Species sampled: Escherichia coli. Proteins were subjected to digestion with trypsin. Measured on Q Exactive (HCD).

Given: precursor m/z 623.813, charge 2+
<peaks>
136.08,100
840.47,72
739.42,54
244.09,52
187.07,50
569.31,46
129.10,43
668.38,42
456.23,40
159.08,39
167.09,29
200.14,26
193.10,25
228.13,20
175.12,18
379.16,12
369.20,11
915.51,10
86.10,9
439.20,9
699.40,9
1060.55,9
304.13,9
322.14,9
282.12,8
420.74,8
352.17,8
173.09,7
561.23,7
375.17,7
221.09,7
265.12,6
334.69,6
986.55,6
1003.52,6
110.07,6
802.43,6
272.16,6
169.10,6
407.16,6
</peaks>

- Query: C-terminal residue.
  The residue is arginine (R).

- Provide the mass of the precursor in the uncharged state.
  The expression (m/z − 1.00728) × 2 evaluates to 1245.611 Da.

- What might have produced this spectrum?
  DAGYTAVISH(+57.02)R (confidence 90%)

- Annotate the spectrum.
  175.12 y1+ | 369.20 y2+ | 456.23 y3+ | 569.31 y4+ | 668.38 y5+ | 334.69 y5++ | 739.42 y6+ | 840.47 y7+ | 420.74 y7++ | 1003.52 y8+ | 1060.55 y9+ | 187.07 b2+ | 244.09 b3+ | 407.16 b4+ | 352.17 y2-NH3+ | 439.20 y3-NH3+ | 561.23 b6-H2O+ | 159.08 a2+ | 379.16 a4+ | 173.09 int TA | 193.10 int GY-CO | 221.09 int GY | 265.12 int YT | 272.16 int TAV | 282.12 int SH(+57.02) | 304.13 int GYT-H2O | 322.14 int GYT | 86.10 L/I immonium | 110.07 H immonium | 136.08 Y immonium

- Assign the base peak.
  It is Y immonium at m/z 136.08: the immonium ion of tyrosine.